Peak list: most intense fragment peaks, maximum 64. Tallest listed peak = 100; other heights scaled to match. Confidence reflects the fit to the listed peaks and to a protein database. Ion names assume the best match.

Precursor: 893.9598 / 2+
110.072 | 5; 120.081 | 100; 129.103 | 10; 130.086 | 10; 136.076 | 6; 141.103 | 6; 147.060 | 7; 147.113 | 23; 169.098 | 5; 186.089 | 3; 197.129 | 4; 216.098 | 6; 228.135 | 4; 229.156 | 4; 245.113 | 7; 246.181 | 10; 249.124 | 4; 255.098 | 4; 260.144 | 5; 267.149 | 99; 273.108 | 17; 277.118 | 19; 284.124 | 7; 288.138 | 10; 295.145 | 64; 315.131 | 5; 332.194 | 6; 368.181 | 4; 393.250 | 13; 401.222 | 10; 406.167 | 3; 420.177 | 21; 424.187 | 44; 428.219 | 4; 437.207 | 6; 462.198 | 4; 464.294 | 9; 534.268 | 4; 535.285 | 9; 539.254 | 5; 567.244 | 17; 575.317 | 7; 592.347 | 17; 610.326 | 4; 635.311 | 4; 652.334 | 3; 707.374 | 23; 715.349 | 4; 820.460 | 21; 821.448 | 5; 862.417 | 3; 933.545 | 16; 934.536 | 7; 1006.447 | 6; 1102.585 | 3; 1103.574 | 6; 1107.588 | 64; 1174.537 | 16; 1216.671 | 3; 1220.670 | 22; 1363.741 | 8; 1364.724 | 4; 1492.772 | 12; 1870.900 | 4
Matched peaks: 120.081 immonium F, 129.103 y1-H2O, 130.086 y1-NH3, 147.113 y1, 229.156 y2-NH3, 245.113 internal-EE[+14.0157]-CO, 246.181 y2, 249.124 internal-FE-CO, 255.098 internal-EE[+14.0157]-H2O, 260.144 internal-IC[+71.0371]-CO, 267.149 a2, 273.108 internal-EE[+14.0157], 277.118 internal-FE, 288.138 internal-IC[+71.0371], 295.145 b2, 315.131 internal-DQA, 393.250 y3, 401.222 internal-IC[+71.0371]L, 420.177 internal-FEE[+14.0157], 424.187 b3, 462.198 internal-DQAF, 539.254 a4, 567.244 b4, 575.317 y5-NH3, 592.347 y5, 707.374 y6, 820.460 y7, 933.545 y8, 1107.588 y9, 1220.670 y10, 1363.741 y11, 1492.772 y12
Putative IDs:
  FFEE[+14.0157]IC[+71.0371]LLDQAFVK (prob. 40%)
  something unlisted (prob. 60%)
Precursor neutral mass: 1785.905 Da

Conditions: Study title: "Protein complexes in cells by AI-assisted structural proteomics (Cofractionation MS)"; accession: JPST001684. The sample was prepared from Bacillus subtilis subsp. subtilis str. 168. Digested with trypsin. Spectra from Q Exactive.